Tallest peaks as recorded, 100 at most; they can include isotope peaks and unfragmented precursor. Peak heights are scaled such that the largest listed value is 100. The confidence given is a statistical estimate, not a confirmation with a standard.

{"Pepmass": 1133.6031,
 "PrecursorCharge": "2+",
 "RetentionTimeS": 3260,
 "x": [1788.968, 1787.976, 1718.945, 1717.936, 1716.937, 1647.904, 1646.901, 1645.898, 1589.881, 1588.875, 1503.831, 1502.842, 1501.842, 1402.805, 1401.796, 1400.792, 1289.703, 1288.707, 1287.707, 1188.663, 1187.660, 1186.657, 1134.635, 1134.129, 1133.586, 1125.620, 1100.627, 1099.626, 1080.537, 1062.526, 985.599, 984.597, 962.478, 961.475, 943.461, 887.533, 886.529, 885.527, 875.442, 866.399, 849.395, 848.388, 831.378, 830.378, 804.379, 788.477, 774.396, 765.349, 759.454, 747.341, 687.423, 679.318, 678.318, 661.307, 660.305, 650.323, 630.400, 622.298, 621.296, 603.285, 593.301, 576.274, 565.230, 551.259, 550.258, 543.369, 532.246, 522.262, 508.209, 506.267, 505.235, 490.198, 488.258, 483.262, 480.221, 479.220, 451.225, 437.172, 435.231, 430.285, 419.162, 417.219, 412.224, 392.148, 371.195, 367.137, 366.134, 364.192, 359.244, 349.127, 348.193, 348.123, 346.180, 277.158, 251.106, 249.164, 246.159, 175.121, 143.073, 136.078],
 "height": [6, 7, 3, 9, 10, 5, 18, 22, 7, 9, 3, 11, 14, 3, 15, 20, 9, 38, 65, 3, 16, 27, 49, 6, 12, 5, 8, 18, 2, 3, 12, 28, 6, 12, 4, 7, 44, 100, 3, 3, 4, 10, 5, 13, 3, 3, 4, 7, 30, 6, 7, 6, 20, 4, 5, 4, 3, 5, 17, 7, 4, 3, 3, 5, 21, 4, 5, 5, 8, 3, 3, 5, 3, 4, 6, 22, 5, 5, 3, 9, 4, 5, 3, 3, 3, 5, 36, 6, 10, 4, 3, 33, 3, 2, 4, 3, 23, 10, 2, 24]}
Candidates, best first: {"DSYIAAGSTITSDVPTGSLAIAR": 0.99}
Modified residues: none
Molecular formula: C97H160N26O36
Calculated monoisotopic mass: 2265.1489 Da
Share of listed intensity explained: 82%
Bonds covered: 20 of 22
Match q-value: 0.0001
Protein match: Bifunctional protein GlmU (glmU, A0AAW9JRB1)
Position in protein: 418-440
Protein's organism: Carnobacterium maltaromaticum
Measured neutral mass: 2265.192 Da
Fragment annotation:
885.527 → y9
1287.707 → y13
886.529 → y9+i
1288.707 → y13+i
366.134 → b3
348.123 → b3-H2O
984.597 → y10
1186.657 → y12
136.078 → immonium Y
246.159 → y2
479.220 → b4
1645.898 → y17
550.258 → b5
1400.792 → y14
678.318 → b7
1099.626 → y11
1646.901 → y17+i
621.296 → b6
1187.660 → y12+i
1401.796 → y14+i
1501.842 → y15
985.599 → y10+i
961.475 → b10-H2O
1502.842 → y15+i
175.121 → y1
848.388 → b9-H2O
1716.937 → y18
359.244 → y3
1717.936 → y18+i
430.285 → y4
1588.875 → y16
1289.703 → y13+2i
1100.627 → y11+i
1589.881 → y16+i
1787.976 → y19
765.349 → b8
887.533 → y9+2i
603.285 → b6-H2O
687.423 → y7
679.318 → b7+i
1788.968 → y19+i
480.221 → b4+i
962.478 → b10-H2O+i
364.192 → internal-SYI
747.341 → b8-H2O
367.137 → b3+i
532.246 → b5-H2O
551.259 → b5+i
1647.904 → y17+2i
622.298 → b6+i
660.305 → b7-H2O
522.262 → a5
451.225 → a4
543.369 → y5
251.106 → internal-SY
661.307 → b7-H2O+i
349.127 → b3-H2O+i
849.395 → b9-H2O+i
593.301 → a6
650.323 → a7
1402.805 → y14+2i
435.231 → internal-SYIA
346.180 → internal-SYI-H2O
1188.663 → y12+2i
630.400 → y6
1718.945 → y18+2i
788.477 → y8
249.164 → internal-YI-CO
866.399 → b9
1062.526 → b11-H2O
1080.537 → b11
277.158 → internal-YI

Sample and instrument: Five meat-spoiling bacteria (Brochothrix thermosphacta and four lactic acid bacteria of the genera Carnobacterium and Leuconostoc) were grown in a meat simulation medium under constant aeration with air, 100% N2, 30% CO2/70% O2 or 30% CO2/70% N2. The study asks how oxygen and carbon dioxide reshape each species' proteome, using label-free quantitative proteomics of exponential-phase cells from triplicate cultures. Sample conditions: material: bacterial cells; medium: meat simulation medium; time: exponential growth phase. Peptides were generated by digestion with trypsin. The instrument was Q Exactive HF-X, and the fragmentation method was HCD.